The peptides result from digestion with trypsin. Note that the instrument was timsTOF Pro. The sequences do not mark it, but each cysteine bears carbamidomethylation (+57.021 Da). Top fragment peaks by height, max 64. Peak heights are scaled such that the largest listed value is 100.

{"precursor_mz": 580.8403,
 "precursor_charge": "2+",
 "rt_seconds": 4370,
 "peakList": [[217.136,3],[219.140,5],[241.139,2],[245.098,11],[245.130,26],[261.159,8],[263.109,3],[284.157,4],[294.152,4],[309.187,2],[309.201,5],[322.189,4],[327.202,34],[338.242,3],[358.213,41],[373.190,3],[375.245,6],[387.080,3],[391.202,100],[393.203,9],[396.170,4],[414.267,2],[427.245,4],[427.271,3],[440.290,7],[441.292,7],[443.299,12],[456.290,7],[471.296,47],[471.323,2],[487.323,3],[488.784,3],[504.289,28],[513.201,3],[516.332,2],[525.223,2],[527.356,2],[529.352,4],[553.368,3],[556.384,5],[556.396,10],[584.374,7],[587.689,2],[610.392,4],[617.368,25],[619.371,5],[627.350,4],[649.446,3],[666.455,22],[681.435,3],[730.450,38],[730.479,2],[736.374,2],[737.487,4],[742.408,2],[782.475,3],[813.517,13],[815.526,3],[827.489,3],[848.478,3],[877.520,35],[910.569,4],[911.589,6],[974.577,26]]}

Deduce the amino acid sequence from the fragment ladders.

Neutral mass 1159.666 Da (precursor m/z 580.8403, 2+).

The y ions, taken from the C-terminus, build up from water plus a proton (19.018):
y2 294.152: +275.134 = a gap, perhaps F + Q, or K + M(+15.99)
y3 391.202: +97.050 = P
y4 504.289: +113.087 = L/I
y5 617.368: +113.079 = L/I
y6 730.450: +113.082 = L/I
y7 877.520: +147.070 = F
y8 974.577: +97.057 = P
The last y ion falls 186.10 short of MH+, which corresponds to a gap, perhaps W, or S + V

The steps fix [186.10 Da]PFLLLP[275.134 Da], where a mass stands for residues that they leave open. Each L may be isoleucine.

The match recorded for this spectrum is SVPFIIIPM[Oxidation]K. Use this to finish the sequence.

186.10 Da is SV, whose residues add up to 186.100.
275.134 Da is M[Oxidation]K, whose residues add up to 275.130.
Calculated mass 1159.668 Da; observed 1159.666 Da.

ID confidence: 0.99
Peak labels: 391.202 is y3 | 471.296 is internal PFII | 358.213 is internal PFI | 730.450 is y6 | 877.520 is y7 | 327.202 is y3-CH4SO | 504.289 is y4 | 974.577 is y8 | 245.130 is internal PF | 617.368 is y5 | 666.455 is y6-CH4SO | 813.517 is y7-CH4SO | 261.159 is internal FI | 284.157 is b3 | 910.569 is y8-CH4SO | 294.152 is y2 | 373.190 is y3-H2O | 553.368 is y5-CH4SO | 681.435 is internal PFIIIP | 487.323 is internal FIII | 309.187 is y5^2